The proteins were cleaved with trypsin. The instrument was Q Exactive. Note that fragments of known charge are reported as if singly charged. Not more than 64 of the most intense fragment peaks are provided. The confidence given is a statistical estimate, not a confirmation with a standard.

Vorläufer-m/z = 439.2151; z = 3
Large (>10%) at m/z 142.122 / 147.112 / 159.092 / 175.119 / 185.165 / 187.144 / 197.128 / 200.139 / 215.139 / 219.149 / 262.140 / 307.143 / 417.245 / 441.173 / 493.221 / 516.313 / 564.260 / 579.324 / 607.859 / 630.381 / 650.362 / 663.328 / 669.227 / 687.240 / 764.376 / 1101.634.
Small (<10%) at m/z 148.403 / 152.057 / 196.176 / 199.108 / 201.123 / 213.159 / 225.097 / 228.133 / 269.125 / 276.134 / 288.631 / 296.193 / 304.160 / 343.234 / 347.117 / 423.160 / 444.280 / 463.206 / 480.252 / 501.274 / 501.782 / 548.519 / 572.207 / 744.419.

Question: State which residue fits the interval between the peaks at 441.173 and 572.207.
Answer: The gap amounts to 131.034; the matching residue is methionine (M) at residue mass 131.040.

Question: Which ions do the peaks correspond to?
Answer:
| m/z | ion |
|---|---|
| 175.119 | y1 |
| 304.160 | y2 |
| 417.245 | y3 |
| 516.313 | y4 |
| 744.419 | y6 |
| 225.097 | b2 |
| 441.173 | b4 |
| 572.207 | b5 |
| 687.240 | b6 |
| 423.160 | b4-H2O |
| 669.227 | b6-H2O |

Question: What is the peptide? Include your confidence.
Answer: HSESMDLVLER
ID confidence: 99%

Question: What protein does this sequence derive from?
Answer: Nucleolar protein 14 (nol-14, Q9N3Q9), residues 418 to 428.